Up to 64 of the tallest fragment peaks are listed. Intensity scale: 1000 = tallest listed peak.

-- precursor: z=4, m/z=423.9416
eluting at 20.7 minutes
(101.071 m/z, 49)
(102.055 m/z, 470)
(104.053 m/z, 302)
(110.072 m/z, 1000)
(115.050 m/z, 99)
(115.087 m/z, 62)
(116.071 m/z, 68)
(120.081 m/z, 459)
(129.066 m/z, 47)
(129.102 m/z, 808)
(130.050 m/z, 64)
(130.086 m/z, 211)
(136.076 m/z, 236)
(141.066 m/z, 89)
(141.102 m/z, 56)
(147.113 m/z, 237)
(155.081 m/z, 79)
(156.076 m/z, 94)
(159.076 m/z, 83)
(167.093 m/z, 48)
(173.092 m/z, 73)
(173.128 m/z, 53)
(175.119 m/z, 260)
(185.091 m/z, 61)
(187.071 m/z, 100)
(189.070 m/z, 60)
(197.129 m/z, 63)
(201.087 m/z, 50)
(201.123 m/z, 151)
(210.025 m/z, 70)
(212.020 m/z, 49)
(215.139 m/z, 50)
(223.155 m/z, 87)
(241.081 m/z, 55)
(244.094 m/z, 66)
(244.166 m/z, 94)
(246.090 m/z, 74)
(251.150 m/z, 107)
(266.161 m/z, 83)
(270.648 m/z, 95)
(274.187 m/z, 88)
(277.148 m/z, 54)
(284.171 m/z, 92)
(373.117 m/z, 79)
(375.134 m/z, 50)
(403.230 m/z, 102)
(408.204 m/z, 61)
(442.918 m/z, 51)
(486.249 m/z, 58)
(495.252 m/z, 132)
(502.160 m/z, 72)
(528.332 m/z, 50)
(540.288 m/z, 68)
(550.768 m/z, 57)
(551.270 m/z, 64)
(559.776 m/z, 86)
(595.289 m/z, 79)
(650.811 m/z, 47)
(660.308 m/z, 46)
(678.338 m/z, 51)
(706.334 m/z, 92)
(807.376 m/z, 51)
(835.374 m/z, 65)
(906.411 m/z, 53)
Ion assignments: {"102.055": "Imm-E", "104.053": "Imm-M", "110.072": "Imm-H", "120.081": "Imm-F", "129.102": "y1-H2O", "130.086": "y1-NH3", "147.113": "y1", "189.070": "b2", "244.094": "GGE internal", "246.090": "b3", "266.161": "y2-H2O", "284.171": "y2", "375.134": "b4", "486.249": "y7-H2O++", "495.252": "y7++", "550.768": "y8-H2O++", "551.270": "y8-H2O++ 13C", "559.776": "y8++", "595.289": "y9++", "650.811": "y10-H2O++"}
Rank 1: MGGEEAEIRFC(cam)EHK
Chance of being right: 99%
Modifications: carbamidomethylation on C11; Formula: C70H109N21O24S2; Calculated monoisotopic mass: 1691.7396 Da; Precursor error: -1.3 ppm; Explained intensity: 56%; Cleavages seen: 8 of 13; Protein: ATP-dependent RNA helicase A (DHX9, Q08211); Residues: 930-943; Precursor neutral mass: 1691.737 Da; Residues the ladder does not order: M1-G2, I8-E12

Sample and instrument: The biological source of the sample is Homo sapiens. The sample: material: peripheral blood mononuclear cells; treatment: inflammatory stimulation plus dexamethasone; extract: nuclear proteins; method: Q Exactive LC-MS/MS. The peptides come from proteins digested with trypsin. Which fragmentation method? HCD.